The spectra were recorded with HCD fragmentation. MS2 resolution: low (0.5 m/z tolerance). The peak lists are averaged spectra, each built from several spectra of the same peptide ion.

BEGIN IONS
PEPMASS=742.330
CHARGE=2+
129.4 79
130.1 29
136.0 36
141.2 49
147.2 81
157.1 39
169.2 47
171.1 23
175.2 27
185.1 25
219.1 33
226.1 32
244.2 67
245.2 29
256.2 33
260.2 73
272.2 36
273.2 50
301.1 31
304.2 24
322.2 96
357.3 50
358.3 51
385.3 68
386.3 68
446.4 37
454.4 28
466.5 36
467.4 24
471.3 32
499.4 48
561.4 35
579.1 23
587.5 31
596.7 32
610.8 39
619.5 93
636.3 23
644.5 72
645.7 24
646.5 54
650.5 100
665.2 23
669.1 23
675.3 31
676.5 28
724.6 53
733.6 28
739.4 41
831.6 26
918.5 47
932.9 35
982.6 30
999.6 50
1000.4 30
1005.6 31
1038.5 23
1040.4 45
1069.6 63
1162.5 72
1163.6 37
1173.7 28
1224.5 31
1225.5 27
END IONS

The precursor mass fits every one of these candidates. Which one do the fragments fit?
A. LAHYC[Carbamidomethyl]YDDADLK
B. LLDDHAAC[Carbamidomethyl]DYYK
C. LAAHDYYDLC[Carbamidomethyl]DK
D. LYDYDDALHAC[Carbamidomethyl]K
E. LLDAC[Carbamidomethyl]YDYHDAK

Which one? A, LAHYC[Carbamidomethyl]YDDADLK. Ion types: b and y; matched: 14 for A, 4 for B, 5 for C, 2 for D and 2 for E.

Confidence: 0.99
Fragment ions:
y(1) 147.2
b(2) 185.1
y(2) 260.2
b(3)-H2O 304.2
b(3) 322.2
y(4) 446.4
y(5) 561.4
y(10)++ 650.5
p-H2O++ 733.6
y(8) 999.6
y(8) isotope 1000.4
b(8) 1038.5
y(9) 1162.5
y(9) isotope 1163.6
b(10) 1224.5
b(10) isotope 1225.5